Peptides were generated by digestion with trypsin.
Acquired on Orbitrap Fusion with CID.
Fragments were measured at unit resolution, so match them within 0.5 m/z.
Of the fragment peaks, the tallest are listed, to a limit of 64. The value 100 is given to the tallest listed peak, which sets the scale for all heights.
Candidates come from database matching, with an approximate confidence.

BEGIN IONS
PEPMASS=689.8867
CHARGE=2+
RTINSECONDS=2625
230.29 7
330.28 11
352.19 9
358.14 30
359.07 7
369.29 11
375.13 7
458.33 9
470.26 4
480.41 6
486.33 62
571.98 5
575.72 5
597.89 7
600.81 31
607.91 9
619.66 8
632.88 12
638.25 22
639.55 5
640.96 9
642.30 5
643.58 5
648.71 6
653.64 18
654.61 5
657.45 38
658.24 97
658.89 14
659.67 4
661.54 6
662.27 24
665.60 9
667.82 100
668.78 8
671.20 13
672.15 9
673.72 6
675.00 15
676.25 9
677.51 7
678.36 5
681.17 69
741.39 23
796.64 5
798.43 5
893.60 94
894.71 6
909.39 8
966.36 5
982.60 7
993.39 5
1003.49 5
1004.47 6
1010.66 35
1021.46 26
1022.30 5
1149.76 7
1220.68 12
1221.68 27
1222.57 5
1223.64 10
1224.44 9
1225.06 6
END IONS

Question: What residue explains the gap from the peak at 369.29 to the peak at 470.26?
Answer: A difference of 100.97 is observed; it matches threonine (T), residue mass 101.05.

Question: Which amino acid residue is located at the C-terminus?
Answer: R, that is, arginine.

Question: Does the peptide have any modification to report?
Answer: Yes. Reportable: a TMT 6/10/11-plex tag on the N-terminus.

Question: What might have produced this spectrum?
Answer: [TMT6plex]-QQPGTPATPPR (confidence 99%)

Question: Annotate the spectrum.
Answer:
* 330.28 = a1
* 352.19 = y3-NH3
* 358.14 = b1
* 359.07 = b1 iso1
* 369.29 = y3
* 458.33 = a2
* 470.26 = y4
* 486.33 = b2
* 638.25 = y6
* 681.17 = precursor-H2O(2+)
* 741.39 = b5
* 796.64 = y8
* 893.60 = y9
* 894.71 = y9 iso1
* 909.39 = b7
* 982.60 = a8
* 993.39 = b8-NH3
* 1003.49 = y10-H2O
* 1004.47 = y10-NH3
* 1010.66 = b8
* 1021.46 = y10
* 1022.30 = y10 iso1

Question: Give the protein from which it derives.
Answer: UDENN FLCN/SMCR8-type domain-containing protein (PAPYR_2929, A0ABQ8UQH8), residues 553 to 563.